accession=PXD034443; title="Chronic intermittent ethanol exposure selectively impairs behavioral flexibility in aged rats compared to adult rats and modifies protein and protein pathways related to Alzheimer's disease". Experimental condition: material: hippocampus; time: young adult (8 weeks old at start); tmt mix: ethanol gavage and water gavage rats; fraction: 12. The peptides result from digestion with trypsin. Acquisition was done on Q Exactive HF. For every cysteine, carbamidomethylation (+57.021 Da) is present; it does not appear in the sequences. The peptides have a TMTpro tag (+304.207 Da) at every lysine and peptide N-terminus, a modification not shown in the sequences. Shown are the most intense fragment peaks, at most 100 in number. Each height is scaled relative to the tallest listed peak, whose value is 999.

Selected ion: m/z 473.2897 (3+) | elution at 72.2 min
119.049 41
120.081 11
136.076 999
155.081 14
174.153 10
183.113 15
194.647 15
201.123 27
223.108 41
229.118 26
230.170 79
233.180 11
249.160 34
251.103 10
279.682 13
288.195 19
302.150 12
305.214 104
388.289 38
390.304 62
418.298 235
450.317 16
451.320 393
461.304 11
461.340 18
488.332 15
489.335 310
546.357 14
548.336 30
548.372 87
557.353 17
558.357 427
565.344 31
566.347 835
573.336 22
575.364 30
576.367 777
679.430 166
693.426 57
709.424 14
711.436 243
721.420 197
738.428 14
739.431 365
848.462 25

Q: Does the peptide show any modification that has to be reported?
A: No modifications to list.

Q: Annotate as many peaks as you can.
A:
451.320 → y_1
566.347 → y_2
679.430 → y_3
418.298 → b_1
489.335 → b_2
576.367 → b_3
739.431 → b_4
548.336 → y_2-H2O
558.357 → b_3-H2O
721.420 → b_4-H2O
390.304 → a_1
461.340 → a_2
548.372 → a_3
711.436 → a_4
201.123 → int. LD-CO
223.108 → int. SY-CO
229.118 → int. LD
251.103 → int. SY
136.076 → immonium Y
305.214 → cleaved tag

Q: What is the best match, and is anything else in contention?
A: LASYLDK
Confidence: very high, 99%
Other candidates: -

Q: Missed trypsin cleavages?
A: None.

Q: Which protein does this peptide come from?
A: Keratin, type I cytoskeletal 15 (Krt15, Q6IFV3), residues 105 to 111 (shared; other genes: 9).

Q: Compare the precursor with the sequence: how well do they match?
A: Compared with the calculated m/z (473.2897), the error amounts to -0.1 ppm.

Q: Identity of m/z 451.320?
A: Peak m/z 451.320 -> y_1: the last residue (K), charge 1+.